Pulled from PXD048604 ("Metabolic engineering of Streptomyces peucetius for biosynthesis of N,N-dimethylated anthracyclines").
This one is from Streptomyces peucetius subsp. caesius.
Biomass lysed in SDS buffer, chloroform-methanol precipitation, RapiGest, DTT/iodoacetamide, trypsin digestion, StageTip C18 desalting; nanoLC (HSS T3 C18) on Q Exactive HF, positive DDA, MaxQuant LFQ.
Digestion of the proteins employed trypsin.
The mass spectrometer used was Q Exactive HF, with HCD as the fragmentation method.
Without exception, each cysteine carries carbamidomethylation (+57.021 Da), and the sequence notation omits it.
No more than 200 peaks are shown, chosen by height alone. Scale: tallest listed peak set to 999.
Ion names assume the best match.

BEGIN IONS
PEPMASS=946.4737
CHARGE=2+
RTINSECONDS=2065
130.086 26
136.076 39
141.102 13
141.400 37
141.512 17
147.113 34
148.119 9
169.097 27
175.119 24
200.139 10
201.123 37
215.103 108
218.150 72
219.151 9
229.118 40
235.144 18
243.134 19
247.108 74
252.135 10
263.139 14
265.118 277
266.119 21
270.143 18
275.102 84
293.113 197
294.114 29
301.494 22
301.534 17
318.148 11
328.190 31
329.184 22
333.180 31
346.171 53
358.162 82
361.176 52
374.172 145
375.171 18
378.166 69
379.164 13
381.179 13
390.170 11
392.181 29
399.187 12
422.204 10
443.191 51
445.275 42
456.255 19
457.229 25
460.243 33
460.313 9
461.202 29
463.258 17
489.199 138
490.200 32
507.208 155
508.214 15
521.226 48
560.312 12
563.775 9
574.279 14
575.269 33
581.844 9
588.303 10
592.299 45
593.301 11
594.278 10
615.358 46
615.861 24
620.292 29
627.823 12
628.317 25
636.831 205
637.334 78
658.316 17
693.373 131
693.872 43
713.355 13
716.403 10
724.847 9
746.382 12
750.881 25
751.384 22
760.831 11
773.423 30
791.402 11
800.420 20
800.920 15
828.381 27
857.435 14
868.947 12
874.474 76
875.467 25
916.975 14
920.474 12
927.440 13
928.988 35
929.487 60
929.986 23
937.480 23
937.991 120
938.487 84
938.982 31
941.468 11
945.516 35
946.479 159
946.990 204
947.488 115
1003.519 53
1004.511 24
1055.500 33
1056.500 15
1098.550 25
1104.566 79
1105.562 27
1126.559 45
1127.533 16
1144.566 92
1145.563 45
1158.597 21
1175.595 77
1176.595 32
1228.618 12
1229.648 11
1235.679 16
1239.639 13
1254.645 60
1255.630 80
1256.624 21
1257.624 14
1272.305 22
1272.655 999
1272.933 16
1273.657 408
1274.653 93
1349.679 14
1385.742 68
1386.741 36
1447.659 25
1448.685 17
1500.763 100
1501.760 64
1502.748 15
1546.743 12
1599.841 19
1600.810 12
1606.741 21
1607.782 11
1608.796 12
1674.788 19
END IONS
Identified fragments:
ion	m/z
y1 +K	147.113
y2 +A	218.150
y4 +VQ	445.275
y6 +RD	716.403
y7 +G	773.423
y8 +T	874.474
y9 +E	1003.519
y10 +T	1104.566
y11 +A	1175.595
y11++	588.303
y12 +P	1272.655
y12++	636.831
y13 +L	1385.742
y13++	693.373
y14 +D	1500.763
y14++	750.881
y15 +V	1599.841
y15++	800.420
b2 +EY	293.113
b3 +V	392.181
b4 +D	507.208
b5 +L	620.292
b13	1447.659
b14 +V	1546.743
b15 +Q	1674.788
y1-NH3	130.086
y2-H2O	200.139
y2-NH3	201.123
y3-NH3	329.184
y12-H2O	1254.645
y12-NH3	1255.630
y12-H2O++	627.823
y12-NH3++	628.317
b2-H2O	275.102
b3-H2O	374.172
b4-H2O	489.199
b12-NH3++	658.316
a2	265.118
a5	592.299
precursor++	946.479
int PA-CO	141.102
int PA	169.097
int VD	215.103
int DL	229.118
int YV-CO	235.144
int PAT-H2O	252.135
int YV	263.139
int PAT	270.143
int YVD	378.166
int PATE	399.187
imm(Y)	136.076
y2 isotope	219.151
a2 isotope	266.119
b2 isotope	294.114
b3-H2O isotope	375.171
b4-H2O isotope	490.200
b4 isotope	508.214
a5 isotope	593.301
y12++ isotope	637.334
y13++ isotope	693.872
y14++ isotope	751.384
y15++ isotope	800.920
y10 isotope	1105.562
y11 isotope	1176.595
y12-NH3 isotope	1256.624
y12-NH3 2nd isotope	1257.624
y12 isotope	1273.657
y12 2nd isotope	1274.653
y13 isotope	1386.741
y14 isotope	1501.760
Best candidate: EYVDLPATETGRDVQAK
Estimated probability: 0.99
Modifications: none
Formula: C81H130N22O30
Calculated monoisotopic mass: 1890.9323 Da
Precursor mass error: +0.3 ppm
Intensity explained: 68%
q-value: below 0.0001
Protein match: Phenylalanine--tRNA ligase beta subunit (pheT, A0ABY6I5A8)
Residues: 10-26
Neutral mass: 1890.933 Da
Order taken from the database: E1-Y2, R12-D13